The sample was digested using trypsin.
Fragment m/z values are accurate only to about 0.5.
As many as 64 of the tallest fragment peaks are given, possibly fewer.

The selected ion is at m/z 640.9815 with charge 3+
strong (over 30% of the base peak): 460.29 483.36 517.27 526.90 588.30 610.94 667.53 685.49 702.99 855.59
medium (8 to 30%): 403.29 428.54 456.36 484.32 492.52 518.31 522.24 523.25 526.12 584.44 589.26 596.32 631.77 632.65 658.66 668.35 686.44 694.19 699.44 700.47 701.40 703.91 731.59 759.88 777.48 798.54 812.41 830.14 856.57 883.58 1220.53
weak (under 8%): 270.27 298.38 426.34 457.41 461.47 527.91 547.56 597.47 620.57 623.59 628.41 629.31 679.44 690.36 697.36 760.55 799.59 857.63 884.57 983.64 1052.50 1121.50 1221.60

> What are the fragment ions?
403.29 y3
460.29 y4
517.27 y5
588.30 y6
701.40 y7
700.47 y15++
830.14 y17++
522.24 b4
690.36 b6
777.48 b7
1121.50 b11
1220.53 b12
610.94 b12++
667.53 b13++
702.99 b14++
731.59 b15++
759.88 b16++
461.47 y4 M+1
518.31 y5 M+1
523.25 b4 M+1
589.26 y6 M+1
1221.60 b12 M+1

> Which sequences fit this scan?
VYMQPASEGTGVIAGGPMR - 99%